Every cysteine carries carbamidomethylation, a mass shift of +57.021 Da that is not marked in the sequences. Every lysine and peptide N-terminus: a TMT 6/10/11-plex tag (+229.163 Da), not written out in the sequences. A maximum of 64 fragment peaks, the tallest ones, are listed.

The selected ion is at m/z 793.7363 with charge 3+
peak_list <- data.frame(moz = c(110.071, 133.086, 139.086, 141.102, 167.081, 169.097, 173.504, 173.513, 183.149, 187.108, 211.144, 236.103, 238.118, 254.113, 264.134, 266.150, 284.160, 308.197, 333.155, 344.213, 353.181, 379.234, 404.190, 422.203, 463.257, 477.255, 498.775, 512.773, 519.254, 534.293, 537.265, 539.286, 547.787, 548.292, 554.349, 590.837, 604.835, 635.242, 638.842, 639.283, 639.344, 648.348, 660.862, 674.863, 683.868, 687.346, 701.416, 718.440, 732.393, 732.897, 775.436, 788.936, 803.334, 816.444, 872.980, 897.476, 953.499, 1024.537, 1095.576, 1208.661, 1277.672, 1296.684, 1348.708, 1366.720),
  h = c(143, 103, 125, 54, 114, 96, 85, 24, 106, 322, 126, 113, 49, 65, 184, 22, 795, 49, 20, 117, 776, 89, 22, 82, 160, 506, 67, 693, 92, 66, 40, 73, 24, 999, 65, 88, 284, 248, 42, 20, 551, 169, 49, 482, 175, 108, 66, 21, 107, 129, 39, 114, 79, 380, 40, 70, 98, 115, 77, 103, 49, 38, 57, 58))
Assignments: imm H 110.071 | y2-H2O 169.097 | internal PL-CO 183.149 | y2 187.108 | internal PL 211.144 | y3-H2O 266.150 | y3 284.160 | internal PLP 308.197 | b1 344.213 | y4-H3PO4 353.181 | internal APLP 379.234 | b6++ 477.255 | b7++ 512.773 | y6-H3PO4 537.265 | b8-H2O++ 539.286 | b8++ 548.292 | b3 554.349 | b9++ 604.835 | y6 635.242 | b10-H2O++ 639.344 | b10++ 648.348 | b11-H2O++ 674.863 | b11++ 683.868 | b4 701.416 | b12++ 732.393 | b12++ iso1 732.897 | b13++ 788.936 | y8 803.334 | b5 816.444 | b15++ 872.980 | b6 953.499 | b7 1024.537 | b8 1095.576 | b9 1208.661 | b10-H2O 1277.672 | b11-H2O 1348.708 | b11 1366.720
Candidate: NPLFDHAALSAPLPAPSS[Phospho]PPA (0.95)
PTMs: phosphorylation on S18 | Formula: C103[13C]4H165N25[15N]O33P | Theoretical neutral mass: 2378.1875 Da | Matched intensity: 81% | Backbone bonds with an ion: 15 of 20 | Protein match: Neural proliferation differentiation and control protein 1 (NPDC1, Q9NQX5) | Protein positions: 303-323 | Taxon: Homo sapiens | Precursor neutral mass: 2378.187 Da | Specificity: one end was not made by the enzyme | Order not fixed by the main ion series: P2-L3, P14-A15, P16-S18, P20-A21

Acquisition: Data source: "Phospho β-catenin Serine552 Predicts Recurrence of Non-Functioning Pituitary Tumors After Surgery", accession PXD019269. In terms of species, the sample is from Homo sapiens. The sample: material: pituitary tumour tissue; clinical group: non-functioning pituitary tumour; extract: TiO2 phosphopeptide enrichment; tmt channels: non-invasive/non-recurrent (126), invasive (127, 129), recurrent (130); fraction: bRPLC fraction 10. Digestion: trypsin. Instrument and fragmentation method: LTQ Orbitrap, HCD.